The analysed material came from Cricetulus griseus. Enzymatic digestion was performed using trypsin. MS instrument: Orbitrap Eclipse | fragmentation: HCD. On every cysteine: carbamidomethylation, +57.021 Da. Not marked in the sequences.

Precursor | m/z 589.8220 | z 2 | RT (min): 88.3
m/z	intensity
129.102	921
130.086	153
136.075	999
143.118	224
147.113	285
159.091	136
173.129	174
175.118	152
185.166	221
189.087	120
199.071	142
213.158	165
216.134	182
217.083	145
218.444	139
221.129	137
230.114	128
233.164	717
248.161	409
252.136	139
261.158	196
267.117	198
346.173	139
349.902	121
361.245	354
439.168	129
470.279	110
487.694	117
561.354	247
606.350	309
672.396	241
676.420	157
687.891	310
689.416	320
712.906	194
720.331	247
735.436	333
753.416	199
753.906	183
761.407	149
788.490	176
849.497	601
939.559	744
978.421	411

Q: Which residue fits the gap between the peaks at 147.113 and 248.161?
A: That is a gap of 101.048, so it matches threonine (T) (residue mass 101.048).

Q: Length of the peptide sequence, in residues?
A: The peptide is 10 residues long.

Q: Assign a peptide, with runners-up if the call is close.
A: ESINFNILTK
Probability: 0.99
Could also be: none close

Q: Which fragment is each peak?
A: 147.113 y1 +K, 248.161 y2 +T, 361.245 y3 +L, 735.436 y6 +FNI, 217.083 b2 +ES, 129.102 y1-H2O, 130.086 y1-NH3, 199.071 b2-H2O, 189.087 a2

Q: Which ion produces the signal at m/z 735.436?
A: The m/z 735.436 peak is y6, meaning the last 6 residues (FNILTK), charge 1+.

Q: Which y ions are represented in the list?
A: y1, y2, y3 and y6.

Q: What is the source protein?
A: 5-taurinomethyluridine-[tRNA] synthase subunit MTO1, mitochondrial (Mto1, A0A9J7JFE2), residues 267 to 276 (not unique: other genes encoding it, 3).